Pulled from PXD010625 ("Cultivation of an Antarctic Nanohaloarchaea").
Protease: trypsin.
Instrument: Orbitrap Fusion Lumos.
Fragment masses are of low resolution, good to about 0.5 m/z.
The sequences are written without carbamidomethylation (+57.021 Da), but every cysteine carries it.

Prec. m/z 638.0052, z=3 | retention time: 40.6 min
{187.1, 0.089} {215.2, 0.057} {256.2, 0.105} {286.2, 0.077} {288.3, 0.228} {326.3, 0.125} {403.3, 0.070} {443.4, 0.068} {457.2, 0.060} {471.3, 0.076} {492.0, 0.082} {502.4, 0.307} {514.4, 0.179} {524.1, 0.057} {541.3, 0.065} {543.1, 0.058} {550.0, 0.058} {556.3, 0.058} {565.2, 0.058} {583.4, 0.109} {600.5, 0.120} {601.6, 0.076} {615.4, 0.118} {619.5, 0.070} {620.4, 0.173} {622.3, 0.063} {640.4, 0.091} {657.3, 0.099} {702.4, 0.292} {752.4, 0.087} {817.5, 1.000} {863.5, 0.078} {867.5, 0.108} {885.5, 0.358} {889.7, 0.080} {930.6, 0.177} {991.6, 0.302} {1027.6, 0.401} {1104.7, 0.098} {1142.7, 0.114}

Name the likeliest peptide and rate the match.
TLAENAGLDPIDSLVDLR
Estimated probability: 99%

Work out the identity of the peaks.
187.1 -> a2, 215.2 -> b2, 286.2 -> b3, 288.3 -> y2, 403.3 -> y3, 443.4 -> b9^2, 492.0 -> b10^2, 502.4 -> y4, 514.4 -> y9^2, 600.5 -> b6, 615.4 -> y5, 619.5 -> y11-H2O^2, 640.4 -> b7-NH3 or b13-H2O^2, 657.3 -> b7, 702.4 -> y6, 752.4 -> b8-H2O, 817.5 -> y7, 867.5 -> b9-H2O, 885.5 -> b9, 930.6 -> y8, 1027.6 -> y9, 1142.7 -> y10